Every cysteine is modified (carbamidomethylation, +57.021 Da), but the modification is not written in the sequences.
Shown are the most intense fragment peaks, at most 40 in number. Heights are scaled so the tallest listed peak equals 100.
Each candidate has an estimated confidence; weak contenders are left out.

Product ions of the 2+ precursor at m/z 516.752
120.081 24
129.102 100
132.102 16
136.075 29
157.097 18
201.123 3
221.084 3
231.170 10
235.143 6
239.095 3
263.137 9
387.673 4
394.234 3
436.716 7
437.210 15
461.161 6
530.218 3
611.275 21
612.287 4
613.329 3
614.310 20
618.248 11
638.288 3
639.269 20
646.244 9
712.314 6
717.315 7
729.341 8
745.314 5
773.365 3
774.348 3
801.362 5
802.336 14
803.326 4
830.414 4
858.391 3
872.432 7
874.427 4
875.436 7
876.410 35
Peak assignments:
| m/z | ion |
|---|---|
| 132.102 | y1 |
| 231.170 | y2 |
| 394.234 | y3 |
| 729.341 | y6 |
| 876.410 | y7 |
| 157.097 | b2 |
| 639.269 | b6 |
| 802.336 | b7 |
| 858.391 | y7-H2O |
| 129.102 | a2 |
| 611.275 | a6 |
| 235.143 | int VY-CO |
| 263.137 | int VY |
| 120.081 | imm F |
| 136.075 | imm Y |
Peptide: GVFDPVYVI with an aluminium ion in place of three protons (+23.958 Da); the site is not settled
Conf.: 90%
Other candidates: none

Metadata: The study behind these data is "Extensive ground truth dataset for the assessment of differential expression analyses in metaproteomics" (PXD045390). Digestion enzyme: trypsin. Peptides were fragmented with HCD and the spectra were recorded on Orbitrap Exploris 480.